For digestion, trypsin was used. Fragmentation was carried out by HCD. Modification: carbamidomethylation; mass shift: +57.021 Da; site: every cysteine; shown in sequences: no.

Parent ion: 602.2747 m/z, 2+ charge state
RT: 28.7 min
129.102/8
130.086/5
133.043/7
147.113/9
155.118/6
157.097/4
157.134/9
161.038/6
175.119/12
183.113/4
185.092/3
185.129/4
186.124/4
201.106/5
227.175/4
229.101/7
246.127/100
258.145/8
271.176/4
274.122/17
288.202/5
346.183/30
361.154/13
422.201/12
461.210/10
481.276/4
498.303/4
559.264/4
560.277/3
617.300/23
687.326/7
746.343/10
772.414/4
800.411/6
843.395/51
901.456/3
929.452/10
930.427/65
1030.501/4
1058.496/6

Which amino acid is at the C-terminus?
The residue is arginine (R).

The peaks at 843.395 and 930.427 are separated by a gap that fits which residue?
Difference 87.032, in line with serine (S) (residue mass 87.032).

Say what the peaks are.
y1 +R 175.119
y3 +GN 346.183
y4 +N(+0.98) 461.210
y5 +V 560.277
y6 +G 617.300
y7 +E 746.343
y8 +P 843.395
y8++ 422.201
y9 +S 930.427
b2 +CI 274.122
b3 +S 361.154
a1 133.043
a2 246.127
internal GV-CO 129.102
internal GV 157.097
internal SP 185.092

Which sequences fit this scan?
CISPEGVN(+0.98)GNR 99%

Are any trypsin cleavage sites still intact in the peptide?
None present.